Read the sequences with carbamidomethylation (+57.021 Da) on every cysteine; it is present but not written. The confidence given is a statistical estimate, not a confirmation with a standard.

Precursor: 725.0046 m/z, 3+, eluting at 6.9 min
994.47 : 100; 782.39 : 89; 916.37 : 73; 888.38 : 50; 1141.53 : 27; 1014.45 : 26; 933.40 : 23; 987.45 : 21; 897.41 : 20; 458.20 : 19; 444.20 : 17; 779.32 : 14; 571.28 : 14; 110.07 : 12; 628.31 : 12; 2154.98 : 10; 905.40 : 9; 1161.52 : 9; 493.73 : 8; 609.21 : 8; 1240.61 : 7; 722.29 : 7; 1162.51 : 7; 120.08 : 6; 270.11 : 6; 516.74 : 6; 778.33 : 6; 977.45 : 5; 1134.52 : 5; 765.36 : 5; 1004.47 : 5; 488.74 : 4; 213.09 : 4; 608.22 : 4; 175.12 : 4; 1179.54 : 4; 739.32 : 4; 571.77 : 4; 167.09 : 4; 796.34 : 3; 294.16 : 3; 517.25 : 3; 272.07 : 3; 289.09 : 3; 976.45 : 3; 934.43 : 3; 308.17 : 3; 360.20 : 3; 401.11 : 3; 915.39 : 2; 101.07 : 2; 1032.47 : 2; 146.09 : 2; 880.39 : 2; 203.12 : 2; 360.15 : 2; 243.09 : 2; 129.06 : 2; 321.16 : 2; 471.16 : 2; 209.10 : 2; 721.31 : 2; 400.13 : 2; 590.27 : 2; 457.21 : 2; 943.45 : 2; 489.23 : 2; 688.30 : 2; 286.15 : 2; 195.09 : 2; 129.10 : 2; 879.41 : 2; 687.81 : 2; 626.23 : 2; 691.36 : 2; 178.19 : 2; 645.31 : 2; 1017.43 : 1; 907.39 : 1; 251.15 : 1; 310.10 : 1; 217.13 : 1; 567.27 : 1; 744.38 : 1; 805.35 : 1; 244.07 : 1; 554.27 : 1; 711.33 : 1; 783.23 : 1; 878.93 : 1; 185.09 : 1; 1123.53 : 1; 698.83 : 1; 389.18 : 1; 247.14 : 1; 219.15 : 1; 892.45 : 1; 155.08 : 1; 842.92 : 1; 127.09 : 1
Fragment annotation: 175.12 is y1 +R | 360.20 is y3 +GQ | 286.15 is y5++ +PN | 628.31 is y6 +G | 782.39 is y8 +GP | 897.41 is y9 +D | 994.47 is y10 +P | 1141.53 is y11 +F | 1240.61 is y12 +V | 842.92 is y16++ | 289.09 is b2 +QC | 626.23 is b5 +EAH | 739.32 is b6 +L | 796.34 is b7 +G | 933.40 is b8 +H | 1032.47 is b9 +V | 516.74 is b9++ | 1179.54 is b10 +F | 590.27 is b10++ | 457.21 is y4-NH3 | 554.27 is y5-NH3 | 765.36 is y8-NH3 | 879.41 is y9-H2O | 880.39 is y9-NH3 | 976.45 is y10-H2O | 488.74 is y10-H2O++ | 489.23 is y10-NH3++ | 1123.53 is y11-H2O | 272.07 is b2-NH3 | 400.13 is b3-H2O | 401.11 is b3-NH3 | 471.16 is b4-H2O | 608.22 is b5-H2O | 609.21 is b5-NH3 | 721.31 is b6-H2O | 722.29 is b6-NH3 | 778.33 is b7-H2O | 779.32 is b7-NH3 | 915.39 is b8-H2O | 916.37 is b8-NH3 | 458.20 is b8-H2O++ | 1014.45 is b9-H2O | 1161.52 is b10-H2O | 1162.51 is b10-NH3 | 101.07 is a1 | 711.33 is a6 | 905.40 is a8 | 1004.47 is a9 | 127.09 is int GP-CO | 155.08 is int GP | 167.09 is int GH-CO | 185.09 is int PD-CO | 195.09 is int GH | 209.10 is int AH | 213.09 is int PD | 219.15 is int VF-CO | 247.14 is int VF | 251.15 is int HL | 270.11 is int PDG | 294.16 is int GHV | 308.17 is int HLG | 360.15 is int FPD | 110.07 is immonium H | 120.08 is immonium F
First choice: QCEAHLGHVFPDGPGPNGQR
Estimated probability: 0.99
Molecular formula: C92H137N31O29S
Monoisotopic mass: 2171.9919 Da
Precursor error: +0.0 ppm
Matched intensity: 77%
Bond coverage: 14 of 19
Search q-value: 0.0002
Observed mass: 2171.992 Da
Order not shown by the fragments: Q1-C2, E3-A4, G13-P14, P16-N17, G18-Q19

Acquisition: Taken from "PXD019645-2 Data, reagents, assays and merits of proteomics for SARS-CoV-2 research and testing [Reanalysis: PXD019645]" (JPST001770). The proteins were cleaved with trypsin. These spectra were measured on Orbitrap Fusion Lumos.